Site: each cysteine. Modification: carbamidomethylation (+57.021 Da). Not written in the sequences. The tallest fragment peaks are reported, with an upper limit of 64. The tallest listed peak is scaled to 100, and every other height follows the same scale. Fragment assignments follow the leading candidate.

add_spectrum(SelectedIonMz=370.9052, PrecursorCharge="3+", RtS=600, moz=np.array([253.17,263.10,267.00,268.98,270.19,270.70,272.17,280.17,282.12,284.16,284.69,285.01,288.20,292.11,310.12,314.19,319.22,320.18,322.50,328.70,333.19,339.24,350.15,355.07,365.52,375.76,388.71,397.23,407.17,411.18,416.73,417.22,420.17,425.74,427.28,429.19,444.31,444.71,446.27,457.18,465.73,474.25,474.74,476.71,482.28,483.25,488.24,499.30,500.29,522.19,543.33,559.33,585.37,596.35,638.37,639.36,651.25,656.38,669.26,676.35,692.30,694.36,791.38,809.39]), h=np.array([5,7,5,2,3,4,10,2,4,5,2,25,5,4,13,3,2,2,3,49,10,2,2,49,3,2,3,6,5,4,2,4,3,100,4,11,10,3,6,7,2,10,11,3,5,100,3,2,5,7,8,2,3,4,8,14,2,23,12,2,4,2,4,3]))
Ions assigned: y5++ 272.17, b5++ 284.69, y3 333.19, y4 446.27, y5 543.33
Peptide matches:
1. TKKPLPIGTR (confidence 0.90)
Mods: none
Formula: C50H91N15O13
Calculated mass: 1109.6921 Da
Share of listed intensity explained: 6%
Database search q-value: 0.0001
Protein's organism: Myxococcus xanthus
Precursor neutral mass: 1109.694 Da
Likely interfering peptide: FDGHPDLRR [z=3] - b2 263.10, y3 444.31, b4 457.18, y5 656.38, b6 669.26

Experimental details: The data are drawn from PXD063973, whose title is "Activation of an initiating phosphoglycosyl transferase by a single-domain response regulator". Organism(s): Myxococcus xanthus DK 1622. The digestion used trypsin. For these measurements the instrument was Orbitrap Exploris 480 and fragmentation was done by HCD.